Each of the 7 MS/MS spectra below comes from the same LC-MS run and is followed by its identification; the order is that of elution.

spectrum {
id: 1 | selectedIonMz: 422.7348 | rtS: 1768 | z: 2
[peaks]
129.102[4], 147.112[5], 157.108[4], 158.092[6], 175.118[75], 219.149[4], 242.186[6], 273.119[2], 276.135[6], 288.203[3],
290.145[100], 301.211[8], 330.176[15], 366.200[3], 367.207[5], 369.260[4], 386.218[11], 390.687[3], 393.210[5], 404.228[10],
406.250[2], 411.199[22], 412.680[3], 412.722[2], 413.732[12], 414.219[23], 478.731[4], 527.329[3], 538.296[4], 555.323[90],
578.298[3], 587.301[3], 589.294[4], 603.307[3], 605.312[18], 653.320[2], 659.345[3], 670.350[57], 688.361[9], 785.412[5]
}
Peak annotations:
175.118  y1
290.145  y2
589.294  y5
688.361  y6
369.260  b3
555.323  b5
670.350  b6
157.108  y1-18
158.092  y1-17
273.119  y2-17
538.296  b5-17
653.320  b6-17
527.329  a5
413.732  precursor-18^2
414.219  precursor-17^2
Leading candidate: RVLGEDR (fairly high, 95%)
Bonds covered: 5 of 6
Neutral mass: 843.455 Da
Residues the ladder does not order: G4-E5

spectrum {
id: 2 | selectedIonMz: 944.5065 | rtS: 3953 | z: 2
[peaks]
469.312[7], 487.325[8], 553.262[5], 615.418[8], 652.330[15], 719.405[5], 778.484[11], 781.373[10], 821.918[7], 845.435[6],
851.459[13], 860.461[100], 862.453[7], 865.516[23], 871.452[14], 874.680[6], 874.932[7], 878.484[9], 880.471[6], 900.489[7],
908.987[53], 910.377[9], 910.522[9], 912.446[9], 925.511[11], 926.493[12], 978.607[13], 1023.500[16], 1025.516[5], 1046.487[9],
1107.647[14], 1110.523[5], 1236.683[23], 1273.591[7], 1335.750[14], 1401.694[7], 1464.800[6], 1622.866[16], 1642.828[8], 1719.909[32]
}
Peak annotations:
487.325  y4
615.418  y5
778.484  y6
865.516  y7
978.607  y8
1107.647  y9
1236.683  y10
1335.750  y11
1464.800  y12
1622.866  y14
1719.909  y15
860.461  y15^2
908.987  y16^2
553.262  b6
652.330  b7
781.373  b8
1023.500  b10
1110.523  b11
1273.591  b12
1401.694  b13
1642.828  b15
821.918  b15^2
871.452  b16^2
469.312  y4-18
851.459  y15-18^2
862.453  b16-18^2
Leading candidate: APPGTEVEELSYKQIVK (high, 99%)
Bonds covered: 14 of 16
Neutral mass: 1886.998 Da
Residues the ladder does not order: G4-T5, Q14-I15

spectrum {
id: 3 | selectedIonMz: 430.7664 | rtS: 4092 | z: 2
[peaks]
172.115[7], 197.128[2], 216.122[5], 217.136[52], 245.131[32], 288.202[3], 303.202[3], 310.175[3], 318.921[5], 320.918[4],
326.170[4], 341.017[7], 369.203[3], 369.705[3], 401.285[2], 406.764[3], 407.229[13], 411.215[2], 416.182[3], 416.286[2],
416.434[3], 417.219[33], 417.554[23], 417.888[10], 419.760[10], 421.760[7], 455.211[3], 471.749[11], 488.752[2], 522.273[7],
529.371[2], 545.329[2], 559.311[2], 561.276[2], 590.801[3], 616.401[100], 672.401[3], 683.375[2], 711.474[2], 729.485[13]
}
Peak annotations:
303.202  y3
416.286  y4
529.371  y5
616.401  y6
729.485  y7
245.131  b2
711.474  y7-18
217.136  a2
421.760  precursor-18^2
Leading candidate: MISLIGVK (high, 99%)
Bonds covered: 5 of 7
Neutral mass: 859.518 Da
Residues the ladder does not order: G6-K8

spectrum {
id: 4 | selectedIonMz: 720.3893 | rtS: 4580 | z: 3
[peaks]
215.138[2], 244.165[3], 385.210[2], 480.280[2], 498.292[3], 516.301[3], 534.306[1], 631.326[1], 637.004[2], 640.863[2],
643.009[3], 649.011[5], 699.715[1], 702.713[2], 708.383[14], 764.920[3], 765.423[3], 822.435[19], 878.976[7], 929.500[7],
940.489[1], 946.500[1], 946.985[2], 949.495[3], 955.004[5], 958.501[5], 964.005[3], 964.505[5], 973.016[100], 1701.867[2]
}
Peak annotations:
244.165  y2
534.306  y10^2
640.863  y12^2
764.920  y14^2
822.435  y15^2
878.976  y16^2
929.500  y17^2
973.016  y18^2
649.011  y18^3
215.138  b2
516.301  b5
631.326  b6
958.501  b18^2
964.005  y18-18^2
964.505  y18-17^2
385.210  b4-18
498.292  b5-18
949.495  b18-18^2
765.423  y14^2+i
Leading candidate: TISTLDTFVNSPKLPSVDPK (fairly high, 90%)
Bonds covered: 8 of 19
Neutral mass: 2158.146 Da
Residues the ladder does not order: T1-I2, T7-F8, V9-N10, S11-D18, P19-K20

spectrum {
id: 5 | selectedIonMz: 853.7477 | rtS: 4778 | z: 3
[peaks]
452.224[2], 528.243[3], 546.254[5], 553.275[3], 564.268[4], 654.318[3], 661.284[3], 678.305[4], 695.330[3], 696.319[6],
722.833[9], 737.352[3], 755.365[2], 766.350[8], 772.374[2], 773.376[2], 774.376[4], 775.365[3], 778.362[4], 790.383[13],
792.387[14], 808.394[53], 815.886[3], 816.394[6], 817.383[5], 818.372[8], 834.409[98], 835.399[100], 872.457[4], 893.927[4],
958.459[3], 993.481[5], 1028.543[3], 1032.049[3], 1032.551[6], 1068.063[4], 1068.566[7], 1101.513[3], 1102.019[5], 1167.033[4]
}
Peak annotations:
722.833  y14^2
766.350  y15^2
815.886  y16^2
893.927  y18^2
993.481  y20^2
1101.513  y22^2
1167.033  y23^2
778.362  y23^3
872.457  b8
1028.543  b10
1102.019  y22^2+i
Leading candidate: LLMSEAQVGVSPGIGFGSMGDDHVR (fairly high, 90%)
Bonds covered: 8 of 24
Neutral mass: 2558.221 Da
Residues the ladder does not order: S4-E5, A6-Q7, P12-R25

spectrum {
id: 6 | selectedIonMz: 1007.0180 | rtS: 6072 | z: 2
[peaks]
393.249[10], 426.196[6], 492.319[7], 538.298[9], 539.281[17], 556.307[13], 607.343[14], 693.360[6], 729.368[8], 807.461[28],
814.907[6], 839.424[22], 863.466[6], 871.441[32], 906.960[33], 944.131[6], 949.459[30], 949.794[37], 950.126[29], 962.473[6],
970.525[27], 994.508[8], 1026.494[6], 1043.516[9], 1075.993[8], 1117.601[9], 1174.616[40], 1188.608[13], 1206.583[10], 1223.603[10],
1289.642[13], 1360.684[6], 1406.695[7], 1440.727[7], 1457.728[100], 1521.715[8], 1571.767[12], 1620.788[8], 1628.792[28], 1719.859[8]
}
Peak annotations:
393.249  y3
492.319  y4
607.343  y5
807.461  y7
970.525  y8
1117.601  y9
1174.616  y10
1289.642  y11
1360.684  y12
1457.728  y13
729.368  y13^2
1571.767  y14
1628.792  y15
814.907  y15^2
871.441  y16^2
906.960  y17^2
556.307  b6
839.424  b9
1043.516  b11
1206.583  b12
1406.695  b14
1521.715  b15
1620.788  b16
1719.859  b17
538.298  b6-18
539.281  b6-17
1026.494  b11-17
Leading candidate: SLAIGNPADGFYSLDVVFK (high, 99%)
Bonds covered: 15 of 18
Neutral mass: 2012.021 Da
Residues the ladder does not order: S1-L2, S13-L14, F18-K19

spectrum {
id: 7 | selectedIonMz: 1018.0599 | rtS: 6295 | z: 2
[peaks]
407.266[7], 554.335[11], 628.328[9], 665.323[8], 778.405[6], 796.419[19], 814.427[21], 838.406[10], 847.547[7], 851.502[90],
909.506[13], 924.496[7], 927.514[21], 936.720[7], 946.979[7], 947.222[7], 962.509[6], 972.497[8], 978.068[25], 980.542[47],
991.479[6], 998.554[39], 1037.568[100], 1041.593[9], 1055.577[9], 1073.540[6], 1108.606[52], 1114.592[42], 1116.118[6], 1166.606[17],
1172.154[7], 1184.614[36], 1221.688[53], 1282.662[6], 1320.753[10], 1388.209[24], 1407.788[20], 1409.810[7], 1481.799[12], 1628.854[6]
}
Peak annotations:
407.266  y3
554.335  y4
851.502  y7
980.542  y8
1037.568  y9
1108.606  y10
1221.688  y11
1320.753  y12
1407.788  y13
628.328  b7
814.427  b9
927.514  b10
998.554  b11
1055.577  b12
1184.614  b13
1481.799  b16
1628.854  b17
796.419  b9-18
909.506  b10-18
1166.606  b13-18
Leading candidate: IAGESGLSVLAGEPSLFFLK (fairly high, 90%)
Bonds covered: 9 of 19
Neutral mass: 2034.105 Da
Residues the ladder does not order: I1-L7, P14-L16, F18-K20

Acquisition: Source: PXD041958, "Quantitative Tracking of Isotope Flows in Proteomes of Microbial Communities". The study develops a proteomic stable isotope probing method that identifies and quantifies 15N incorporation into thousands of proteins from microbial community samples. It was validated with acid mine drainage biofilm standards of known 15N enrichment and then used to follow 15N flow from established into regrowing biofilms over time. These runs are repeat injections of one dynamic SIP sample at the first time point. Sample conditions: organism: acid mine drainage microbial community; material: biofilm; time: time point 0; setting: laboratory bioreactor, 40 °C, aerobic. The protease used was trypsin. The measurements used LTQ Orbitrap Velos as the mass spectrometer and CID for fragmentation.